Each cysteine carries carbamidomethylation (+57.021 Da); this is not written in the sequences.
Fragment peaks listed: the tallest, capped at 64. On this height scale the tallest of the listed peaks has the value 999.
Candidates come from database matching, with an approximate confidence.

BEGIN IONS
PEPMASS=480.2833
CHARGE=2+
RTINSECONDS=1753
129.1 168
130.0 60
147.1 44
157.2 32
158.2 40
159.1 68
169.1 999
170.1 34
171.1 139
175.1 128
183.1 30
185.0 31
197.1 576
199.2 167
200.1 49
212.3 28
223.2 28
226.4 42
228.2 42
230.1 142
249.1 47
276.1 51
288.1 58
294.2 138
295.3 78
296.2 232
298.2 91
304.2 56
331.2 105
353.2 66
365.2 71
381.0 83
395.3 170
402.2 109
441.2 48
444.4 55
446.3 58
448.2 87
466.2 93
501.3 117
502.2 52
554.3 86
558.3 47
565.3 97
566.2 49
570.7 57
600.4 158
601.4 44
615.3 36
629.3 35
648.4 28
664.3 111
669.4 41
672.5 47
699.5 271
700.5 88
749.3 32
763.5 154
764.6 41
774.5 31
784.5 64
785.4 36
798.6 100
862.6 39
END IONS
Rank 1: PVVVVATM[Oxidation]K
P(correct): 98%
Modified residues: oxidation on M8
Precursor mass error: -0.1 ppm
Cleavages seen: 7 of 8
Precursor neutral mass: 958.552 Da
Order not shown by the fragments: A6-T7
Peak labels: 147.1 (y1); 294.2 (y2); 466.2 (y4); 565.3 (y5); 664.3 (y6); 763.5 (y7); 862.6 (y8); 197.1 (b2); 296.2 (b3); 129.1 (y1-H2O); 276.1 (y2-H2O); 448.2 (y4-H2O); 648.4 (b7-H2O); 169.1 (a2); 395.3 (b4 or y3); 566.2 (y5 isotope); 764.6 (y7 isotope)

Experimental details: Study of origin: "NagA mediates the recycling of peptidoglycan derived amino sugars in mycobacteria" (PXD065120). The sample was obtained from Mycolicibacterium smegmatis. The digestion used trypsin. These spectra were measured on Orbitrap Fusion. Fragment tolerance: 0.5 m/z.